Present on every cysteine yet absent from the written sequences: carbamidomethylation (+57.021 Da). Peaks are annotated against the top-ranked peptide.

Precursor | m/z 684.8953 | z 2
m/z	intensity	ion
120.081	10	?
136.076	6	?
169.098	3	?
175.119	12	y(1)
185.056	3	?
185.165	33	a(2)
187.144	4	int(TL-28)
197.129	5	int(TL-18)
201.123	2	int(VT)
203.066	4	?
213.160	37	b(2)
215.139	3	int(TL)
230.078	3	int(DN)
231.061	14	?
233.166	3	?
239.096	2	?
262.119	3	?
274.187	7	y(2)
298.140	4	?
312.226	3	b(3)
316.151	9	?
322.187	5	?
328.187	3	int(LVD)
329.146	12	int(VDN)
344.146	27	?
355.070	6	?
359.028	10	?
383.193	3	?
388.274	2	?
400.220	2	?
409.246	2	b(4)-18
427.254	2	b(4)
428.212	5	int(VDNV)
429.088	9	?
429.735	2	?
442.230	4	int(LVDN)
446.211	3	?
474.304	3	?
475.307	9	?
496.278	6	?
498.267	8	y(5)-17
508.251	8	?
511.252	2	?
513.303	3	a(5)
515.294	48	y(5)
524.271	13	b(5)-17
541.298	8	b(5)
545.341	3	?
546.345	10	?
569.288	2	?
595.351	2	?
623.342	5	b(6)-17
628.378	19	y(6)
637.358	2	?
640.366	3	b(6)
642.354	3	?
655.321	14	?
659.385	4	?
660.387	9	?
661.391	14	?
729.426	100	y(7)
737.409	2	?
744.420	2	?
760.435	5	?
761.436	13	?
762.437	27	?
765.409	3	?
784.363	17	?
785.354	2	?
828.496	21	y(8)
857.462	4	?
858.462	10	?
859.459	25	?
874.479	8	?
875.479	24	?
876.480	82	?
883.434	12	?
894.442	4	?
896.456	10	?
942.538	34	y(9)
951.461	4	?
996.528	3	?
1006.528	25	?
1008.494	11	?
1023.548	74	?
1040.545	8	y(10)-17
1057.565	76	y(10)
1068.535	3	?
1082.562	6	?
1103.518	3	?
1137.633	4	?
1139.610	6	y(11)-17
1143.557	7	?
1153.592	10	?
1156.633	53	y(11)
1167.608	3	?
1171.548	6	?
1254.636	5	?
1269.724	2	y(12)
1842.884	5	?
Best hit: VLVDNVTLPSGVR (99%)
Mods: none
Monoisotopic mass: 1367.7773 Da
Precursor mass error: -0.9 ppm
Matched intensity: 46%
Bonds covered: 10 of 12
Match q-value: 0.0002
Neutral mass: 1367.776 Da
Order taken from the database: P9-G11

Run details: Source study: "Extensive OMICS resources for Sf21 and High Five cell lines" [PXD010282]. The study's record names Spodoptera frugiperda and Trichoplusia ni. For digestion, trypsin was used. The software merged each recognised isotope cluster into one peak at charge 1.